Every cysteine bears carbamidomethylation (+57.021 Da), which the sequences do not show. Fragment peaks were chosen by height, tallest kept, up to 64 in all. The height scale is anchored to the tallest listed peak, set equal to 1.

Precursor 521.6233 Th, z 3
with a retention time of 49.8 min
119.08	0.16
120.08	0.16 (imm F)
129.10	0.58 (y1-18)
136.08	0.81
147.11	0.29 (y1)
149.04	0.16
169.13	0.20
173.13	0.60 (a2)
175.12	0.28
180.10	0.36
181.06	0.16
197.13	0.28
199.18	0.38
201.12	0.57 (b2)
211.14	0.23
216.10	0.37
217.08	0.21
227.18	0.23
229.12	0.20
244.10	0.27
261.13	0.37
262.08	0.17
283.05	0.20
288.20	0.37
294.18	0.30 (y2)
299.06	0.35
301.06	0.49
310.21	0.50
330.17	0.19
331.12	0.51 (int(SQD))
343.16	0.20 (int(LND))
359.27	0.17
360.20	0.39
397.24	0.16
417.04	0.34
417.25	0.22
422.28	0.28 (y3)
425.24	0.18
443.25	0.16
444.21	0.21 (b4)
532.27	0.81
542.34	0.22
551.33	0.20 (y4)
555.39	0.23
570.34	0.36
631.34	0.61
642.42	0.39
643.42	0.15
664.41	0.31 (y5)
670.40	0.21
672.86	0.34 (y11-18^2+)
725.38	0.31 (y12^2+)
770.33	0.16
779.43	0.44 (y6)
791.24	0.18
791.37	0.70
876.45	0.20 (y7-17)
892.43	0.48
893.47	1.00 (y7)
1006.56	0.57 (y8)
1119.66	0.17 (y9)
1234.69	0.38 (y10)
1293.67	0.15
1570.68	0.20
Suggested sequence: LSQDILNDLEKFK (fairly confident, 90%)
Formula: C70H115N17O23
Monoisotopic mass: 1561.8352 Da
Matched intensity: 36%
Cleavages seen: 12 of 12
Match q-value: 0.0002
Source protein: Intein C-terminal splicing region (ANACAC_02886, B0MHC4)
Residues whose order the peaks leave open: none

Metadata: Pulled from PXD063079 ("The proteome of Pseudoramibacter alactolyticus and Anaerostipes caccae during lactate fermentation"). The study's record names Anaerostipes caccae and Pseudoramibacter alactolyticus. Conditions of this sample: material: cells; time: mid-exponential phase. Cleavage enzyme: trypsin. Spectra from Q Exactive, fragmentation method HCD.